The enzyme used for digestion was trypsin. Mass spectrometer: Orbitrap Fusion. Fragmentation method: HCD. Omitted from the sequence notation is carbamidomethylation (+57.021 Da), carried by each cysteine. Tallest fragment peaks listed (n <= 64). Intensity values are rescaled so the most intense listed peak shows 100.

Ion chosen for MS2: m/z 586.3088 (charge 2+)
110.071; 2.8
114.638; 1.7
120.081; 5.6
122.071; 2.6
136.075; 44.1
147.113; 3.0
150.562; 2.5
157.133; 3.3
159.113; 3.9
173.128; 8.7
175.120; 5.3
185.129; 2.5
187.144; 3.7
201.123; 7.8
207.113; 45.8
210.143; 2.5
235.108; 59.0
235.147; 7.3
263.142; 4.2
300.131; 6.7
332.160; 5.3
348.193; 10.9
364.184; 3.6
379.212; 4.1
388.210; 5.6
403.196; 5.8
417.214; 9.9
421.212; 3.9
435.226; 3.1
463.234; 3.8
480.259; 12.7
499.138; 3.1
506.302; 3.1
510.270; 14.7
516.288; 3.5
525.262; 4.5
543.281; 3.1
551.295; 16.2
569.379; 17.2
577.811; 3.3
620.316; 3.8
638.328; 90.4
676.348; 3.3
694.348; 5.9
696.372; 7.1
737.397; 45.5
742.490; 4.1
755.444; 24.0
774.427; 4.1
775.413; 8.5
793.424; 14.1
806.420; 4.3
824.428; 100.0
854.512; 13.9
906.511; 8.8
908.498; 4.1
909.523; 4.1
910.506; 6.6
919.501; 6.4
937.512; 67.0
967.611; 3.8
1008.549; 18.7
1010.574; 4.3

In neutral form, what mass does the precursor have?
Take the m/z, subtract 1.00728, multiply what remains by 2, and you get 1170.603 Da.

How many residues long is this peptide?
11 residues long.

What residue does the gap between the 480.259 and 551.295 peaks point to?
Between the peaks lies a gap of 71.036, matching alanine (A), for which the residue mass is 71.037.

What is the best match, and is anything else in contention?
YALSVSATGFR
Chance of being right: 99%

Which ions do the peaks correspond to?
120.08 [Imm-F] | 136.08 [Imm-Y] | 157.13 [int. AL-CO] | 173.13 [int. LS-CO] | 175.12 [y1] | 185.13 [int. AL] | 201.12 [int. LS] | 207.11 [a2] | 235.11 [b2] | 348.19 [b3] | 379.21 [y3] | 417.21 [b4-H2O] | 435.23 [b4] | 463.23 [y4-NH3] | 480.26 [y4] | 516.29 [b5-H2O] | 551.30 [y5] | 620.32 [y6-H2O] | 638.33 [y6] | 737.40 [y7] | 806.42 [y8-H2O] | 824.43 [y8] | 919.50 [y9-H2O] | 937.51 [y9] | 1008.55 [y10]

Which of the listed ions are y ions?
y1, y3, y4, y5, y6, y7, y8, y9 and y10.

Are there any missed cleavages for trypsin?
Missed sites: 0.

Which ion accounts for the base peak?
Ion: y8. m/z: 824.428. Corresponds to the last 8 residues (SVSATGFR), charge 1+.

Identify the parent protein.
Cna protein B-type domain protein (FEAC_27460, A0A0D8FQT9), residues 341 to 351.